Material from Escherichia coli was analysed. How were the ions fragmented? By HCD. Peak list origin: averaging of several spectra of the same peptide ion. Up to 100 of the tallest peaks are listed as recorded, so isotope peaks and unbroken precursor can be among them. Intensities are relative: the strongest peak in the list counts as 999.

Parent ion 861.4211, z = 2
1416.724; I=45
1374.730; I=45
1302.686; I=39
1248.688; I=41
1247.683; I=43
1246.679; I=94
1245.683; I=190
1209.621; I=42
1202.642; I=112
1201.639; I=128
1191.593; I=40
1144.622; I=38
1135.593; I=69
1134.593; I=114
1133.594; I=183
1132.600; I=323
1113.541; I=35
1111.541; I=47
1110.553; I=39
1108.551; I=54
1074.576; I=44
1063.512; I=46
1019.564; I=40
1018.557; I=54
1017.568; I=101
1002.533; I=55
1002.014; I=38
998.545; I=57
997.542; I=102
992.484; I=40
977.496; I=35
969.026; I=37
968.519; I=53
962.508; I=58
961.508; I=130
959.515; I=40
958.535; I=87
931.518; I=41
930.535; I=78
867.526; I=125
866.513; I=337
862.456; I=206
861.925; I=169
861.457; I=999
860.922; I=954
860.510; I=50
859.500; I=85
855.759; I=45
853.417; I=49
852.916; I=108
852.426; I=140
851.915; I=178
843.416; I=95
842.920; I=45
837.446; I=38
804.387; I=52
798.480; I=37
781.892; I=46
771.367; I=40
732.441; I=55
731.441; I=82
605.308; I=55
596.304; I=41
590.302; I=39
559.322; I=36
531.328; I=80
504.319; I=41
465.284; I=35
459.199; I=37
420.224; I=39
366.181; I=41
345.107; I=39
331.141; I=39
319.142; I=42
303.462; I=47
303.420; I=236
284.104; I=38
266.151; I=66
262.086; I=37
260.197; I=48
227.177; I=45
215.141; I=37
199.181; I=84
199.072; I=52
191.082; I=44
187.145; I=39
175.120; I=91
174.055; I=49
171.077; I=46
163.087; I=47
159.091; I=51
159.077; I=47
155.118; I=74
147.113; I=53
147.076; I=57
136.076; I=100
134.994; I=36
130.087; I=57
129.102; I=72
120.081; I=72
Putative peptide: SAM(ox)NTGFMPPLAAIER [almost certain]
PTMs: oxidation on M3; Chemical formula: C74H120N20O23S2; Explained intensity: 14%; Backbone bonds with an ion: 9 of 15; Stretches of unproven order: S1-A2, P9-L11, A12-E15
Peaks accounted for:
ion	m/z
Imm-F	120.08
b2	159.08
y1	175.12
y5	559.32
y8	866.51
y8 M+1	867.53
y9	997.54
y9 M+1	998.55
y10	1144.62
y11	1201.64
y11 M+1	1202.64
y12	1302.69
y13	1416.72